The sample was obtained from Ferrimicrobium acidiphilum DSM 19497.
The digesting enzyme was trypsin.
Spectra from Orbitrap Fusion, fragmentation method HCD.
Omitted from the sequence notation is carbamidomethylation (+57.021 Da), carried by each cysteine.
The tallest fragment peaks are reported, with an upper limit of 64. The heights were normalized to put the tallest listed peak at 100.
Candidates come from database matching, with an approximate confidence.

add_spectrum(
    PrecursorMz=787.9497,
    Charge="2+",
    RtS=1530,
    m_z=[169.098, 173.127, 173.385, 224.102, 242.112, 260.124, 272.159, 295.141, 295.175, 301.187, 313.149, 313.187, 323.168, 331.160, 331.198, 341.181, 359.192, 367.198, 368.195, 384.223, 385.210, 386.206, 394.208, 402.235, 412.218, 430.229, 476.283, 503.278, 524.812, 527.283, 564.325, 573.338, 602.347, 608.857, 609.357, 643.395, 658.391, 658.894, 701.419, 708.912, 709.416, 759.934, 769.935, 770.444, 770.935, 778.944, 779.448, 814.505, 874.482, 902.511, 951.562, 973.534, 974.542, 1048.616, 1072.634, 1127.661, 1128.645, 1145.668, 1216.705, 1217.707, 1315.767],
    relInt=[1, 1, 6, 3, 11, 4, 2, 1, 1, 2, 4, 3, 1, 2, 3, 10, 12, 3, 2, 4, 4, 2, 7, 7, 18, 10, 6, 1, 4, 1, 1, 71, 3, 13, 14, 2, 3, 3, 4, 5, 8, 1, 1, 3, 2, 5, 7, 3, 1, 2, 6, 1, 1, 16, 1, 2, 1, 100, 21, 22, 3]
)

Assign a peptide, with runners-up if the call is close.
GTTVAPPHLVVTTGPK
How sure: very high, 99%

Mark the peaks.
- y11, 1145.668
- y11²⁺, 573.338
- y12 M+1, 1217.707
- y12, 1216.705
- b5-H2O, 412.218
- y10, 1048.616
- y12²⁺ M+1, 609.357
- y12²⁺, 608.857
- b4, 359.192
- b3-H2O, 242.112
- b4-H2O, 341.181
- b5, 430.229
- y14²⁺ M+1, 709.416
- y4, 402.235
- precursor-H2O²⁺ M+1, 779.448
- y9, 951.562
- y9²⁺, 476.283
- precursor-H2O²⁺, 778.944
- y14²⁺, 708.912
- b3, 260.124
- y4-H2O, 384.223
- y10²⁺, 524.812
- y4-NH3, 385.210
- y7, 701.419
- y13²⁺ M+1, 658.894
- a4, 331.198
- y13²⁺, 658.391
- y13, 1315.767
- y6, 602.347
- y8, 814.505
- y3, 301.187
- int PPHLVV, 643.395
- y11-H2O, 1127.661
- int TVA, 272.159
- b6, 527.283
- y11-NH3, 1128.645
- int AP, 169.098
- y5, 503.278
- b9, 874.482

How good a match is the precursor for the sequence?
The calculated value is m/z 787.9487, and the resulting error is +1.3 ppm.

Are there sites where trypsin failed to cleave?
No, none.

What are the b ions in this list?
b3, b4, b5, b6 and b9.